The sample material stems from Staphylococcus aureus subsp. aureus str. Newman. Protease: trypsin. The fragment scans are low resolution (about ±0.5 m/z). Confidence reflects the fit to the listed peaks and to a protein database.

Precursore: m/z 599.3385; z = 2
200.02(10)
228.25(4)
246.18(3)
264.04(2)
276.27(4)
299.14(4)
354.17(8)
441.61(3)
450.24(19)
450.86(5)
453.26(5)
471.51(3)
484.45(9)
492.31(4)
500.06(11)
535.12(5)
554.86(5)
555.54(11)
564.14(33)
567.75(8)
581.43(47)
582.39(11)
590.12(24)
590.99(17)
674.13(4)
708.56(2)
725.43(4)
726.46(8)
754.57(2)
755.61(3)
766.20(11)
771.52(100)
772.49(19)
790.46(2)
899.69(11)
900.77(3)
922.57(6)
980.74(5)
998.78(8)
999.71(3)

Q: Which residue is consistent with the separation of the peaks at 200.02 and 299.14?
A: The distance between the peaks is 99.12, which fits the residue mass of valine (V), 99.07.

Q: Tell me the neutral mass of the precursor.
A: 1196.662 Da [(m/z − 1.00728) × 2].

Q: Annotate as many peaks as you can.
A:
- y7, 771.52
- y8, 899.69
- y8 2+, 450.24
- y9, 998.78
- y9 2+, 500.06
- y10 2+, 564.14
- b2, 200.02
- b3, 299.14
- y7-NH3, 754.57
- y9-H2O, 980.74
- y7 isotope, 772.49
- y8 isotope, 900.77
- y9 isotope, 999.71

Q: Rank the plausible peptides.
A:
  AQVKPNNTGIR: very high, 99%

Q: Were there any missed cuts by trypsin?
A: No.

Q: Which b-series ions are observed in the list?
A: b2 and b3.